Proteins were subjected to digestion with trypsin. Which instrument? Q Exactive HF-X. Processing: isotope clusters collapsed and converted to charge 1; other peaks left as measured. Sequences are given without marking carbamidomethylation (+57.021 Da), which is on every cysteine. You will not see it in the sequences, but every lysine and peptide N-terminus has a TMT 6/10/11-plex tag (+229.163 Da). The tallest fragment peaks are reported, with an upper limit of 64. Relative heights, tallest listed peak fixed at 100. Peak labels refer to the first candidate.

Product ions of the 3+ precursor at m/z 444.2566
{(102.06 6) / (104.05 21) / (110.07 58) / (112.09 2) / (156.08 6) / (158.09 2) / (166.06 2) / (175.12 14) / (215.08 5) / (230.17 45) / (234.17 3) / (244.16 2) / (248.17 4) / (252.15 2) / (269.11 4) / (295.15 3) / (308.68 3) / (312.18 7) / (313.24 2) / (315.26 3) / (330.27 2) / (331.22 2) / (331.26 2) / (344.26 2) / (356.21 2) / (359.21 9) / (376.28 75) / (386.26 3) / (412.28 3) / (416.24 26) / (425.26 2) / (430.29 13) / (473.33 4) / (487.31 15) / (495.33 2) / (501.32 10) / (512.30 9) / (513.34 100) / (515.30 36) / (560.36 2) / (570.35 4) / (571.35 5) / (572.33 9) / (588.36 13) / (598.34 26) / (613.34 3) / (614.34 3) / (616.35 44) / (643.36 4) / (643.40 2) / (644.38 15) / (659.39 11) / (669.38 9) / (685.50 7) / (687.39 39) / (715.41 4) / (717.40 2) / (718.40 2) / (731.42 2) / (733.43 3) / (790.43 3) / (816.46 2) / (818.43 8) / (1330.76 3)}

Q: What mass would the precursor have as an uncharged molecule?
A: 1329.748 Da, from (m/z − 1.00728) × 3.

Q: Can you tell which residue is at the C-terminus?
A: The residue is lysine (K).

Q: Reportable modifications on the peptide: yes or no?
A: None.

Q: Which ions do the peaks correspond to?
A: y1 (376.28); y2 (513.34); y3 (644.38); y4 (715.41); y5 (816.46); b1 (359.21); b2 (416.24); b3 (515.30); b4 (616.35); b5 (687.39); b6 (818.43); y2-H2O (495.33); b4-H2O (598.34); b5-H2O (669.38); a1 (331.22); a3 (487.31); a4 (588.36); a5 (659.39); a6 (790.43); parent (1330.76); internal-MH (269.11); imm. E (102.06); imm. M (104.05); imm. H (110.07); tag ion (230.17)

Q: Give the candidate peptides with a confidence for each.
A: EGVTAMHK
Estimated probability: 99%